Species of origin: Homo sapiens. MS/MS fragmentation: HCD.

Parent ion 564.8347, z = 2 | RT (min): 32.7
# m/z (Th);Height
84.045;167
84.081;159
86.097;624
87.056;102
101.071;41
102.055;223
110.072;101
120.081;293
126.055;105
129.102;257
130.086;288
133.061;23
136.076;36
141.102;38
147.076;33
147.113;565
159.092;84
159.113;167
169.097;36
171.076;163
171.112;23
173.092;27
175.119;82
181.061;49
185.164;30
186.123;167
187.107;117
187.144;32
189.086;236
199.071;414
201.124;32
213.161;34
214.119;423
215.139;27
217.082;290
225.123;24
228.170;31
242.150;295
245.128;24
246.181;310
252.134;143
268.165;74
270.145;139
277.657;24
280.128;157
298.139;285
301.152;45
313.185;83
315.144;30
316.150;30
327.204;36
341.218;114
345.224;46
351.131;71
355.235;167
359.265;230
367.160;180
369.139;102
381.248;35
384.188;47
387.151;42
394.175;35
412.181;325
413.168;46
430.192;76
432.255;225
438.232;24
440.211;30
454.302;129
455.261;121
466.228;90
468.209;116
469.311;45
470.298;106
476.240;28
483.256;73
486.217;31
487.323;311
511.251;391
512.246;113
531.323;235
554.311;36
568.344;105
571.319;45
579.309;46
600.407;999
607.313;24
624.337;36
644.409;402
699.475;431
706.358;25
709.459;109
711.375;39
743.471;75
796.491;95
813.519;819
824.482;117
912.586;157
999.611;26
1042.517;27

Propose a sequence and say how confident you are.
ESVNVLQIVK
Confidence: 99%

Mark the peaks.
imm. E-H2O 84.05, imm. K-NH3 84.08, imm. L/I 86.10, imm. N 87.06, imm. Q 101.07, a1 102.06, y1-H2O 129.10, y1-NH3 130.09, y1 147.11, int SV-CO 159.11, int SV-H2O 169.10, int VL-CO 185.16, int VN-CO 186.12, int SV 187.11, a2 189.09, b2-H2O 199.07, int VL 213.16, int VN 214.12, b2 217.08, y2-H2O 228.17, int LQ 242.15, y2 246.18, b3-H2O 298.14, int SVN 301.15, int VNV 313.19, b3 316.15, int NVL 327.20, int VLQ 341.22, int LQI 355.24, y3 359.27, b4-H2O 412.18, b4-NH3 413.17, b4 430.19, int VLQI 454.30, int NVLQ 455.26, y4-H2O 469.31, y4-NH3 470.30, y4 487.32, b5-H2O 511.25, y5 600.41, b6-H2O 624.34, y6 699.48, y7-NH3 796.49, y7 813.52, y8 912.59, y9 999.61

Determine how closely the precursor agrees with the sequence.
Since the calculated m/z is 564.8348, the error works out to -0.2 ppm.